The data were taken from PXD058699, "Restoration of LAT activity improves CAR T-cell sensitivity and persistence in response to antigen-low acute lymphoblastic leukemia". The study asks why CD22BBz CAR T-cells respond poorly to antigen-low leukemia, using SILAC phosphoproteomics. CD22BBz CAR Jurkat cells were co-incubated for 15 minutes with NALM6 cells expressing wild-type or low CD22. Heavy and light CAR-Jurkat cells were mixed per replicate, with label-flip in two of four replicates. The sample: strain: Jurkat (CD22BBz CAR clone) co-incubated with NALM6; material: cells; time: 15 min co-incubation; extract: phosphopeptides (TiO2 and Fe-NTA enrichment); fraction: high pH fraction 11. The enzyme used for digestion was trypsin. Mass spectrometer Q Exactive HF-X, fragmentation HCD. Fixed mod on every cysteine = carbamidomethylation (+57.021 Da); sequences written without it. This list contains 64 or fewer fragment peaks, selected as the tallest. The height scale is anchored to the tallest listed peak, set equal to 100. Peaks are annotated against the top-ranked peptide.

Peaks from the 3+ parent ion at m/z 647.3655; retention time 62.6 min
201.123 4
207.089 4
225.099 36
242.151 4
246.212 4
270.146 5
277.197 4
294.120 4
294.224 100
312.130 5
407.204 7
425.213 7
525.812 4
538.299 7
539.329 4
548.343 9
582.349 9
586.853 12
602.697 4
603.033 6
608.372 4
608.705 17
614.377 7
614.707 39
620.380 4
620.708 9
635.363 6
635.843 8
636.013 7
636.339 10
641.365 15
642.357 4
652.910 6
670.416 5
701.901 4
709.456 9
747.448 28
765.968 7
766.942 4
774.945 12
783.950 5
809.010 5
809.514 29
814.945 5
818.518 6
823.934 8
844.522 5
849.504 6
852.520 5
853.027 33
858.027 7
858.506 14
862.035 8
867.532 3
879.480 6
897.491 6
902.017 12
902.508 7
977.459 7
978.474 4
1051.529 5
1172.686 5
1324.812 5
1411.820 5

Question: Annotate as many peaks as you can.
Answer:
294.224: y2
747.448: y6
635.843: y10^2+
701.901: y11^2+
858.506: y14^2+
902.017: y15^2+
225.099: b2
312.130: b3
425.213: b4
538.299: b5
670.416: b6
823.934: b14^2+
277.197: y2-NH3
1172.686: y10-H3PO4
586.853: y10-H3PO4^2+
652.910: y11-H3PO4^2+
709.456: y12-H3PO4^2+
809.514: y14-H3PO4^2+
849.504: y14-H2O^2+
853.027: y15-H3PO4^2+
207.089: b2-H2O
294.120: b3-H2O
407.204: b4-H2O
548.343: b10-H3PO4^2+
774.945: b14-H3PO4^2+
814.945: b14-H2O^2+
614.707: precursor-H3PO4^3+
641.365: precursor-H2O^3+
201.123: SI internal
242.151: LQ internal
246.212: LK[+4.0251] internal
636.339: y10^2+ iso1

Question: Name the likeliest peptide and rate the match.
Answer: HSSILK[+4.0251]PPR[+6.0201]S[+79.9663]PLQDLR[+6.0201] - 0.99

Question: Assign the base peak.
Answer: The identity of the m/z 294.224 peak is y2: the last 2 residues (LR), charge 1+.

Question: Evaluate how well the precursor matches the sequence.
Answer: +0.1 ppm, based on a calculated m/z of 647.3654.